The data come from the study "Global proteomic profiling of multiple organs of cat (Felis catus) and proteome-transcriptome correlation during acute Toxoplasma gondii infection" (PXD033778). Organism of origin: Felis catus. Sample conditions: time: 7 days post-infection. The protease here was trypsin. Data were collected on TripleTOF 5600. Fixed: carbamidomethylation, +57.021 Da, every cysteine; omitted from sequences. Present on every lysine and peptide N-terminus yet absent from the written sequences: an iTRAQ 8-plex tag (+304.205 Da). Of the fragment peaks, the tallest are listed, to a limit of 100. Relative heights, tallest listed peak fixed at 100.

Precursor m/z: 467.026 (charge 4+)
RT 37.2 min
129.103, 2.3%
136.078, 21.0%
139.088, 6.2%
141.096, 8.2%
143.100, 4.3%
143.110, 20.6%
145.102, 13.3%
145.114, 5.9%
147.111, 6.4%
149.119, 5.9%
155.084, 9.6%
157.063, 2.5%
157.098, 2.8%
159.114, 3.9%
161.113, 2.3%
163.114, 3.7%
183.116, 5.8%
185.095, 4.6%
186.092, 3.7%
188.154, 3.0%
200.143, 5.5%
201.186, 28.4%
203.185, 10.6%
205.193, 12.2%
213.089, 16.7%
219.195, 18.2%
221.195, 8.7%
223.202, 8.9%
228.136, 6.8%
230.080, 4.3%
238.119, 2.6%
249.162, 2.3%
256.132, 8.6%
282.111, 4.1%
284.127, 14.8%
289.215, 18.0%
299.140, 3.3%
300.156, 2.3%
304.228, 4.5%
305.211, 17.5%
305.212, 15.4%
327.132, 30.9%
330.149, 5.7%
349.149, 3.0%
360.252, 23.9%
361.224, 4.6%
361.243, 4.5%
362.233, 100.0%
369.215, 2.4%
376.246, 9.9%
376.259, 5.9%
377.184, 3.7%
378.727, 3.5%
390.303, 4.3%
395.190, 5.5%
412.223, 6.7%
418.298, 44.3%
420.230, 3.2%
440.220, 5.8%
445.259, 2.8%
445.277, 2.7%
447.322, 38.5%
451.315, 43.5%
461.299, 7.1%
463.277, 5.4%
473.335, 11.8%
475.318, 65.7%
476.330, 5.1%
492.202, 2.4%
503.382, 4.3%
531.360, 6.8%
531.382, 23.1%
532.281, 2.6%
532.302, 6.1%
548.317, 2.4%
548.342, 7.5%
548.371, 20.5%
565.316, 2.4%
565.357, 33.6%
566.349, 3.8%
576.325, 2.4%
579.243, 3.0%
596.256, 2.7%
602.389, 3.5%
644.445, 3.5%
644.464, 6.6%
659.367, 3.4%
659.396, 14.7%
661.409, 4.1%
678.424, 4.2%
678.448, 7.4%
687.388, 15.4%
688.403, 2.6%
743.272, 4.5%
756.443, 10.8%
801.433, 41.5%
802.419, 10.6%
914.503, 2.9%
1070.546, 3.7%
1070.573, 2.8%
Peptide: GLPDNISSVLNK
Conf.: very high, 99%
Runners-up: none
Modified residues: only the fixed ones; Molecular formula: C68[13C]14H141N21[15N]2O25; Calculated monoisotopic mass: 1864.0879 Da; Explained intensity: 37%; Bond coverage: 8 of 11; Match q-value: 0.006; Protein match: UTP--glucose-1-phosphate uridylyltransferase (UGP2, A0ABI7VS35); Measured neutral mass: 1864.075 Da; Order taken from the database: P3-D4, S7-V9
Interpreted peaks:
* 305.211 = cleaved tag
* 362.233 = b1+
* 447.322 = a2+
* 451.315 = y1+
* 475.318 = b2+
* 548.342 = y2-NH3+
* 565.357 = y2+
* 659.396 = a4+
* 661.409 = y3-NH3+
* 678.448 = y3+
* 687.388 = b4+
* 801.433 = b5+
* 914.503 = b6+
* 1070.573 = b8-H2O+